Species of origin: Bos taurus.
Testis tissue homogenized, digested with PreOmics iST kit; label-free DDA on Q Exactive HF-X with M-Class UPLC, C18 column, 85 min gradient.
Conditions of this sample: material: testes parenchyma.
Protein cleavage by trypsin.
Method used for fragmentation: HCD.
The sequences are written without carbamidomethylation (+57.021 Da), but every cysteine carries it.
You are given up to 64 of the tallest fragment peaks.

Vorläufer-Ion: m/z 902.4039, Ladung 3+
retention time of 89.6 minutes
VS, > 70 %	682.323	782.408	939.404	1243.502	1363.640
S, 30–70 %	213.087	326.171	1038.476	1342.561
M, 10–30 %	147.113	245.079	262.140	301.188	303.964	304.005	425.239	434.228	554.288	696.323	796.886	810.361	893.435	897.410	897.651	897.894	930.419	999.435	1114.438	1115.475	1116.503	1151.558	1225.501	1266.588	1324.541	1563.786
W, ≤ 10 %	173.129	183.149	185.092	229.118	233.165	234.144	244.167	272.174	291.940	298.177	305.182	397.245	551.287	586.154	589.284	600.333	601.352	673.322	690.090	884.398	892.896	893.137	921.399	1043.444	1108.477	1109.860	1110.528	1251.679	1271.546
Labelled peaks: y1 (147.113), y2 (234.144), y3 (305.182), y4 (434.228), y6 (696.323), y7 (810.361), y8 (939.404), y9 (1038.476), y10 (1151.558), y11 (1266.588), y12 (1363.640), y12 2+ (682.323), b9 (884.398), b10 (999.435), b11 (1114.438), b12 (1243.502), b13 (1342.561), y8-H2O (921.399), y12-H2O 2+ (673.322), b12-H2O (1225.501), b13-H2O (1324.541), int(PD-CO) (185.092), int(PD) (213.087), int(EV) (229.118), int(ED) (245.079), int(EVP) (326.171), int(VPDL) (425.239)
Proposed peptide: APLATGEEDDDEVPDLVENFDEASK (very strong, 99%)
Mods: none; Share of listed intensity explained: 63%; From protein: Transcription factor BTF3 (BTF3, F6PWU2); Residues the ladder does not order: A1-D9, F20-D21